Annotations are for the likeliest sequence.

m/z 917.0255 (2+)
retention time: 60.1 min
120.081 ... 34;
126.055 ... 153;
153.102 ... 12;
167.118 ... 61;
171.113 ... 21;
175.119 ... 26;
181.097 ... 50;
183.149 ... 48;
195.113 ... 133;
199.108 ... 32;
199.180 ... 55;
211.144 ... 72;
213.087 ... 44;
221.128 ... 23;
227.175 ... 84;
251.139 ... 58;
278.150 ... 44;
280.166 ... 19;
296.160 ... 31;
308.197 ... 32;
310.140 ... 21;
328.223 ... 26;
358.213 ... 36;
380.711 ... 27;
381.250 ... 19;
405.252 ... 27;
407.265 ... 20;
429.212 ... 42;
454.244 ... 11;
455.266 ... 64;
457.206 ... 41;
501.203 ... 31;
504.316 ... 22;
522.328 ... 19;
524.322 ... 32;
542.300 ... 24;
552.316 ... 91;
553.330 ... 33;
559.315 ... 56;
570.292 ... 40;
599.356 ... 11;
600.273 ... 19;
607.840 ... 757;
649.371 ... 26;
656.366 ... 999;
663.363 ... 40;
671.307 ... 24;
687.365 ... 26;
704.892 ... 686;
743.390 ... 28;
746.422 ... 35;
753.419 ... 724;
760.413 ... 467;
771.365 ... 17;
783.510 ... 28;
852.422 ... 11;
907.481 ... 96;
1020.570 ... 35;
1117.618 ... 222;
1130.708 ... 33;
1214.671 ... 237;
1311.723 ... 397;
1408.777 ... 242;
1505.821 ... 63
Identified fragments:
y(1) +R	175.119
y(5)	663.363
y(6) +P	760.413
y(7) +F	907.481
y(8) +L	1020.570
y(9) +P	1117.618
y(9) 2+	559.315
y(10) +P	1214.671
y(10) 2+	607.840
y(11) +P	1311.723
y(11) 2+	656.366
y(12) +P	1408.777
y(12) 2+	704.892
y(13) +P	1505.821
y(13) 2+	753.419
b(2) +LL	227.175
b(3) +T	328.223
b(5) +PP	522.328
y(6)-NH3	743.390
b(4)-H2O	407.265
b(5)-H2O	504.316
a(2)	199.180
PP-CO internal	167.118
TP-CO internal	171.113
TP-H2O internal	181.097
PL-CO internal	183.149
PP internal	195.113
TP internal	199.108
PL internal	211.144
TPP-H2O internal	278.150
TPP internal	296.160
PPL internal	308.197
PLF internal	358.213
PPPL internal	405.252
PPLF internal	455.266
PPPLF internal	552.316
PPPPPL internal	599.356
PPPPLF internal	649.371
imm(F)	120.081
Leading candidate: LLTPPPPPLFPPPFFR
Estimated confidence: secure, 99%
PTMs: none
Chemical formula: C95H137N19O18
Explained intensity: 88%
Bond coverage: 11 of 15
Measured neutral mass: 1832.036 Da

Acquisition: organism=Homo sapiens. Tandem mass spectra were obtained by HCD.